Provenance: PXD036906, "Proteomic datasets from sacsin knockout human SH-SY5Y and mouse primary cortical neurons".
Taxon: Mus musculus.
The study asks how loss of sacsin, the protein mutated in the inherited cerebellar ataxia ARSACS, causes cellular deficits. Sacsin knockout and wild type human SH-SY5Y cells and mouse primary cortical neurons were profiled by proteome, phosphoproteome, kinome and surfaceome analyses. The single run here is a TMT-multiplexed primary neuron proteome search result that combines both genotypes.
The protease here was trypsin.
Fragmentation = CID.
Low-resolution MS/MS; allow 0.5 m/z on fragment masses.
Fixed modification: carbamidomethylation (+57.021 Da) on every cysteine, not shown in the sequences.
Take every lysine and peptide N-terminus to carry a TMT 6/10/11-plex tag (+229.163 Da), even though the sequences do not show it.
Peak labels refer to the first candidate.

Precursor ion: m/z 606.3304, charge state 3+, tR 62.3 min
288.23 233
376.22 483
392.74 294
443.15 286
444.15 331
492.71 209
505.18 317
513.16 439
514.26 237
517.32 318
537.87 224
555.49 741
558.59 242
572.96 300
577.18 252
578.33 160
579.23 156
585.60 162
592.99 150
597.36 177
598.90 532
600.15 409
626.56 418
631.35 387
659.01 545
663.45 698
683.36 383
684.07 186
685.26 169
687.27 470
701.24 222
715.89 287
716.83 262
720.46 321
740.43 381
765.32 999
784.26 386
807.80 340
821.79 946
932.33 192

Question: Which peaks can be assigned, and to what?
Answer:
y2: 288.23
b6 2+: 392.74
b7 2+: 443.15
y4: 444.15
y9 2+: 517.32
b9 2+: 558.59
y5: 572.96
y12 2+: 659.01
b11 2+: 687.27
y6: 701.24
b12 2+: 715.89
b13 2+: 765.32
b6: 784.26
b14 2+: 821.79
y8: 932.33

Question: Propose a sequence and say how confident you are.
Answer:
  DGVLAVTCAQEGVIR	99%

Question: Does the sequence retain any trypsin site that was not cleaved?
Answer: Zero missed sites.

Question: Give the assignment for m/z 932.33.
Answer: The m/z 932.33 peak is y8, meaning the last 8 residues (CAQEGVIR), charge 1+.

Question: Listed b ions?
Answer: b6, b7, b9, b11, b12, b13 and b14.